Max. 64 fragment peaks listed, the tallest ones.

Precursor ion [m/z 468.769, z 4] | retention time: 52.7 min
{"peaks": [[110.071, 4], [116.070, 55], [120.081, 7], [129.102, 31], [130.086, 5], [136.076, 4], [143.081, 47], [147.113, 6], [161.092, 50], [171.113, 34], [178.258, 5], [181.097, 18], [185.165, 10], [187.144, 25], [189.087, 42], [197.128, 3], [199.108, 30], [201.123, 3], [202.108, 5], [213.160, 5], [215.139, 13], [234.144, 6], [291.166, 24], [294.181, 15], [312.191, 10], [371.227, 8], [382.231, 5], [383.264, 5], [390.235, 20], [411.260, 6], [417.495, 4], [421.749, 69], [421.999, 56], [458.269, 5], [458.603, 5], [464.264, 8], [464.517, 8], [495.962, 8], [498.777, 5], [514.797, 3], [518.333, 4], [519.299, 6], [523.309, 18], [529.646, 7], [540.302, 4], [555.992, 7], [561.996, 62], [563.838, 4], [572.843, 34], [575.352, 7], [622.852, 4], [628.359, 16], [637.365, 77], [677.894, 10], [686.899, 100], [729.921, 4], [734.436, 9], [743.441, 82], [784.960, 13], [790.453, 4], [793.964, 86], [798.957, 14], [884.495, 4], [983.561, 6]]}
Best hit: STPTLVEVSRNLGKVGSK (99%)
Formula: C80H142N24O27 | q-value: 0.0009 | Source protein: Albumin (ALB, P02768) | Location: 443-460 | Residues the ladder does not order: S1-T2, S9-L12
What each peak is:
m/z 129.102: y1-H2O
m/z 130.086: y1-NH3
m/z 147.113: y1
m/z 161.092: a2
m/z 171.113: int(LG)
m/z 181.097: int(TP-H2O)
m/z 185.165: int(LV-CO)
m/z 187.144: int(TL-CO)
m/z 189.087: b2
m/z 197.128: int(TL-H2O)
m/z 199.108: int(TP)
m/z 213.160: int(LV)
m/z 215.139: int(TL)
m/z 234.144: y2
m/z 291.166: y3
m/z 294.181: int(PTL-H2O)
m/z 312.191: int(PTL)
m/z 382.231: y11³⁺
m/z 390.235: y4
m/z 411.260: int(PTLV)
m/z 421.749: y16⁴⁺
m/z 421.999: y16⁴⁺ M+1
m/z 458.269: y13³⁺
m/z 458.603: y13³⁺ M+1
m/z 464.264: prec-H2O⁴⁺
m/z 464.517: prec-NH3⁴⁺
m/z 495.962: y14³⁺
m/z 514.797: y10-NH3²⁺
m/z 518.333: y5
m/z 523.309: y10²⁺
m/z 529.646: y15³⁺
m/z 540.302: int(PTLVE)
m/z 561.996: y16³⁺
m/z 563.838: y11-H2O²⁺
m/z 572.843: y11²⁺
m/z 575.352: y6
m/z 628.359: y12-H2O²⁺
m/z 637.365: y12²⁺
m/z 677.894: y13-H2O²⁺
m/z 686.899: y13²⁺
m/z 734.436: y14-H2O²⁺
m/z 743.441: y14²⁺
m/z 784.960: y15-H2O²⁺
m/z 793.964: y15²⁺
m/z 884.495: y17-NH3²⁺

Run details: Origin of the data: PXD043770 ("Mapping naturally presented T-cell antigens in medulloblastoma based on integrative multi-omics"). The sample comes from Homo sapiens. Recorded for this sample: material: brain tumor tissue; clinical group: medulloblastoma; extract: HLA class II immunoprecipitation (Tü39 and L243). Digestion: none; peptides measured without protease treatment. The measurements used Orbitrap Fusion Lumos as the mass spectrometer and HCD for fragmentation.